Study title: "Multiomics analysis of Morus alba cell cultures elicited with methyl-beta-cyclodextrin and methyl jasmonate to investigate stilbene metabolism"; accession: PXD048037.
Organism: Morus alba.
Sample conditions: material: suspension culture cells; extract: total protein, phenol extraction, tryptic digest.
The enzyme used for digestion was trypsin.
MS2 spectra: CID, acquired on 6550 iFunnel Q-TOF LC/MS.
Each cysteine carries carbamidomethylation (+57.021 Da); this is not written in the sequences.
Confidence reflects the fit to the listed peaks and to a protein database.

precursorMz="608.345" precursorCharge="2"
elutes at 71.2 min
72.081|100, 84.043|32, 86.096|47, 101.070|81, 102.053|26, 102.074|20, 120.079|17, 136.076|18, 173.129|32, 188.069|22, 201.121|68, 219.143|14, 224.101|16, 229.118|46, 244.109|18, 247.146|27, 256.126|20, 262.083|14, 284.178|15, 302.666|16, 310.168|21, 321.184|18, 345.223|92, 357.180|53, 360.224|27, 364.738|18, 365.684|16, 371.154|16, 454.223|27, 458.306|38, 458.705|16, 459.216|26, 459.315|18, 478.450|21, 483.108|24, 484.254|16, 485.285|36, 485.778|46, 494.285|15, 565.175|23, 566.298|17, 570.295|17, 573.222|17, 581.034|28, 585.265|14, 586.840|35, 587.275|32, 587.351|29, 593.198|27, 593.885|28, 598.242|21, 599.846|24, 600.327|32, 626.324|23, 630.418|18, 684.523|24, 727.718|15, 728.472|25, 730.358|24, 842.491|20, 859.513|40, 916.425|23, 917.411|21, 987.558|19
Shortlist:
  DLQMVK[Carbamyl]IGLR, probability 0.90
Mods: carbamylation on K6; Monoisotopic mass: 1214.6805 Da; Cleavages seen: 6 of 9; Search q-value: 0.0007; Protein match: Prohibitin (L484_010535, W9R5K3); Protein positions: 94-103; Precursor neutral mass: 1214.675 Da
Fragment matches: 72.081 [immonium V], 345.223 [y3], 101.070 [immonium Q], 201.121 [a2], 357.180 [b3], 86.096 [immonium L/I], 485.778 [y8-NH3++], 229.118 [b2], 859.513 [y7], 458.306 [y4], 84.043 [immonium Q-NH3], 587.275 [b5], 728.472 [y6], 599.846 [precursor-NH3++], 102.074 [immonium Q 13C], 842.491 [y7-NH3], 987.558 [y8], 364.738 [y6++], 494.285 [y8++]